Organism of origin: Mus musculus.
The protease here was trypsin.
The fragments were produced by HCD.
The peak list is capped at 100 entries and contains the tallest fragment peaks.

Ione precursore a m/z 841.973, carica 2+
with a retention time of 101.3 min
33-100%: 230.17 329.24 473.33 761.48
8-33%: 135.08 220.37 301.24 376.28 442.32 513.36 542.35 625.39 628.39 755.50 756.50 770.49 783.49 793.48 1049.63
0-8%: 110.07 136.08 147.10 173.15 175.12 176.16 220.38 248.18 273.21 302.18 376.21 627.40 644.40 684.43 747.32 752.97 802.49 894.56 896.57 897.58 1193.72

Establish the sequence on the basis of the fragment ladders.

The neutral mass calculated from the precursor m/z 841.973 and charge 2+ is 1681.931 Da.

Take a proton (1.007) as the start and read the b series from the N-terminus:
b1 329.24: +328.23 = V with the terminal +229.16
b2 442.32: +113.08 = L/I
b3 513.36: +71.04 = A
b4 627.40: +114.04 = N
b5 684.43: +57.03 = G
b6 783.49: +99.06 = V
b7 896.57: +113.08 = L/I
Final b -> MH+ less water: 768.36 = an unresolved gap

Putting the steps together: [TMT6plex]-VLANGVL[768.36 Da]. This is not a full sequence. L stands for leucine or isoleucine, which have the same mass.

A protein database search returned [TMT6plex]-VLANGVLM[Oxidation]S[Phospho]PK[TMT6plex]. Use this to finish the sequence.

M[Oxidation]S[Phospho]PK[TMT6plex] accounts for the 768.36 gap (calc. 768.344).
The peptide's calculated mass is 1681.924 Da.

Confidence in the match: 99%
Interpreted peaks:
* 230.17 = tag ion
* 301.24 = a1
* 329.24 = b1
* 376.28 = y1
* 442.32 = b2
* 473.33 = y2
* 513.36 = b3
* 542.35 = y3-H3PO4
* 627.40 = b4
* 684.43 = b5
* 755.50 = a6
* 783.49 = b6
* 896.57 = b7